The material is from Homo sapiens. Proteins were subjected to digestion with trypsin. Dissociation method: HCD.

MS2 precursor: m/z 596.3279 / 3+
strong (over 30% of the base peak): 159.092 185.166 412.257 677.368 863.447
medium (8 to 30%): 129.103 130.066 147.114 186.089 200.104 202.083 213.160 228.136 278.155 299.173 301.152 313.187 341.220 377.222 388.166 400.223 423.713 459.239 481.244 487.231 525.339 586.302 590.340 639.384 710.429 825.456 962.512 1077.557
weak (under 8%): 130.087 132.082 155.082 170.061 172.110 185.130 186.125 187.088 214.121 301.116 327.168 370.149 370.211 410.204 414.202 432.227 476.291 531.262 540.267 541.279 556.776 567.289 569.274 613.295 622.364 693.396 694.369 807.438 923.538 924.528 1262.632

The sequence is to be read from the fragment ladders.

Charge 3+ and m/z 596.3279 put the neutral mass of the precursor at 1785.962 Da.

y series, read from the C-terminus, starting from water plus a proton (19.018):
y1 147.114: +128.096 = K
y2 278.155: +131.041 = M
y3 377.222: +99.067 = V
y4 476.291: +99.069 = V
y5 590.340: +114.049 = N
y6 677.368: +87.028 = S
y7 863.447: +186.079 = W
y8 962.512: +99.065 = V
y9 1077.557: +115.045 = perhaps D
y11 1262.632: +185.075 = a gap that could be A + N, or G + Q
Going from the last y ion to the whole peptide (MH+): 524.34 = a gap, not read here

The b ions, taken from the N-terminus, build up from a proton (1.007):
b2 213.160: +212.153 = a gap that could be L/I + V
b3 341.220: +128.060 = Q
b4 412.257: +71.037 = A
b5 525.339: +113.082 = L/I
b6 639.384: +114.045 = N
b7 710.429: +71.045 = A
b8 825.456: +115.027 = perhaps D
b9 924.528: +99.072 = V

Putting the steps together: [gap 212.153]QALNA[gap 115.027]VWSNVVMK. This is not a full sequence. L stands for leucine or isoleucine, which have the same mass.

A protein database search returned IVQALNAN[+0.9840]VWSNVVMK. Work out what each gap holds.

212.153 Da is IV, whose residues add up to 212.152.
115.027 Da is N[+0.9840], whose residues add up to 115.027.
Peptide mass: 1785.945 Da (calculated).

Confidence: highly likely
Annotation: 129.10: y1-H2O, 130.09: y1-NH3, 147.11: y1, 159.09: imm. W, 172.11: internal QA-CO, 185.13: internal AL, 185.17: a2, 186.09: internal NA, 186.13: internal NV-CO, 200.10: internal QA, 202.08: internal SN, 213.16: b2, 214.12: internal NV, 228.14: internal VQ, 278.16: y2, 299.17: internal VQA, 301.12: internal NAN[+0.9840], 301.15: internal SNV, 313.19: internal QAL, 341.22: b3, 370.21: internal ALNA, 377.22: y3, 388.17: internal WSN, 400.22: internal SNVV, 412.26: b4, 414.20: internal LNAN[+0.9840], 423.71: y7-NH3++, 432.23: y7++, 476.29: y4, 487.23: internal VWSN, 525.34: b5, 590.34: y5, 622.36: b6-NH3, 639.38: b6, 677.37: y6, 693.40: b7-NH3, 710.43: b7, 807.44: b8-H2O, 825.46: b8, 863.45: y7, 924.53: b9, 962.51: y8, 1077.56: y9, 1262.63: y11